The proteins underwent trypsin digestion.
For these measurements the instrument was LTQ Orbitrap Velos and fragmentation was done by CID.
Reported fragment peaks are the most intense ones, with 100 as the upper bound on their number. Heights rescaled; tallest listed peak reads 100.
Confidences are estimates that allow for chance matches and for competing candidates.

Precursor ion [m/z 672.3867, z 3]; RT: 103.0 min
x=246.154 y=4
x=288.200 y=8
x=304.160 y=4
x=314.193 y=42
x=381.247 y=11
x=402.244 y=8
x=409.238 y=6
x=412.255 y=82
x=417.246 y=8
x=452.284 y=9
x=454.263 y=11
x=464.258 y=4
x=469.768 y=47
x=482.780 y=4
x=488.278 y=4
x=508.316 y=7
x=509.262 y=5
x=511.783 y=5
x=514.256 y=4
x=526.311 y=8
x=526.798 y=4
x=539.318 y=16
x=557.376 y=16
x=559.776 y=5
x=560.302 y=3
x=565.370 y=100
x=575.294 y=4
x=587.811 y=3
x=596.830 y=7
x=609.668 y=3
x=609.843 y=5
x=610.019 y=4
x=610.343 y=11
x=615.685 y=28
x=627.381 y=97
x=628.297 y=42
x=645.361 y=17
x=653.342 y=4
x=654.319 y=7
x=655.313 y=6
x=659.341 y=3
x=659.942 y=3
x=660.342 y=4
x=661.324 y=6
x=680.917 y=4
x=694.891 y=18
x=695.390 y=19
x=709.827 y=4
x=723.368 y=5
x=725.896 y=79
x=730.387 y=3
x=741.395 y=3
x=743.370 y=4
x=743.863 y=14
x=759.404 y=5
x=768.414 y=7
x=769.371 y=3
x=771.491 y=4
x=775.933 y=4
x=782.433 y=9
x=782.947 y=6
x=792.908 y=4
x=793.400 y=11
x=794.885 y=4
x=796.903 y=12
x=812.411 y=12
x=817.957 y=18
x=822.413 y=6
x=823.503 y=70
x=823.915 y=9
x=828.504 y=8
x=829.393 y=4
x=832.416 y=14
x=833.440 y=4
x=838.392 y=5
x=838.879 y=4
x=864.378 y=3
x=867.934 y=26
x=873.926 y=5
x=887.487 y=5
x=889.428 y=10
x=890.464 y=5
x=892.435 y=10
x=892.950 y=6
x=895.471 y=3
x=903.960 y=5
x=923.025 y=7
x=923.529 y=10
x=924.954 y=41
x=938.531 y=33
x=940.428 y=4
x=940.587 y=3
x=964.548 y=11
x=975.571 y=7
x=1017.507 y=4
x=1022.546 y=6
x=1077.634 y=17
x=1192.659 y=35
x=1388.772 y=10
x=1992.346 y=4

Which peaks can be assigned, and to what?
y2 +ER: 304.160
y3 +L: 417.246
y5 +PL: 627.381
y5++: 314.193
y7 +PV: 823.503
y7++: 412.255
y8 +D: 938.531
y8++: 469.768
y9++ +L: 526.311
y13++: 725.896
y14++ +I: 782.433
y15++ +A: 817.957
y17++ +PI: 923.025
y17+++: 615.685
b4: 381.247
b5 +A: 452.284
b6 +I: 565.370
b10: 964.548
b11 +L: 1077.634
b12 +D: 1192.659
b14 +PV: 1388.772
b9-H2O: 833.440
y17++ isotope: 923.529

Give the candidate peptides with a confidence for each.
GIPIAINGDLLDPVPLLER
Estimated confidence: 99%
Competing matches: nothing close